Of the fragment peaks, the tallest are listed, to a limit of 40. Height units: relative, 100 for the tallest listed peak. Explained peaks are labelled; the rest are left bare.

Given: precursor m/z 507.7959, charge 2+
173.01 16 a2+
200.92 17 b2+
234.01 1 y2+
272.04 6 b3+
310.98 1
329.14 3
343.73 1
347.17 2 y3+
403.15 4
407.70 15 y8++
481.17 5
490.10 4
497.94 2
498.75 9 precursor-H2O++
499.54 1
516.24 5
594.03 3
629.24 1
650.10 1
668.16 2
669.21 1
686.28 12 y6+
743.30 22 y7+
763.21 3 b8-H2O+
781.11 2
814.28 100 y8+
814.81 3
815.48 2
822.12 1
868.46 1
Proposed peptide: SIAGPEIISK (99%)
Molecular formula: C45H79N11O15 | Monoisotopic mass: 1013.5757 Da | Mass error: +1.5 ppm | Cleavages seen: 5 of 9 | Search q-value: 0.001 | Source protein: Protein CdcH (cdcH, Q9HPF0) | Order taken from the database: S1-I2, P5-I7, S9-K10

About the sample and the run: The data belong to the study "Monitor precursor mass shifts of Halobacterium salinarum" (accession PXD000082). Species in the dataset: Halobacterium salinarum and Homo sapiens. Cells lysed; gas vesicles removed by flotation and ultracentrifugation (GV-depleted lysate); proteins trypsin-digested, C18 spin-column cleanup; LC-MS/MS on LTQ-Orbitrap XL, SEQUEST search. Conditions of this sample: strain: NRC-1; material: gas vesicle-depleted cell lysate; medium: complex Halobacterium medium with trace metals (CM+). Cleavage enzyme: trypsin. Fragmentation by CID. Fragment masses are of low resolution, good to about 0.5 m/z.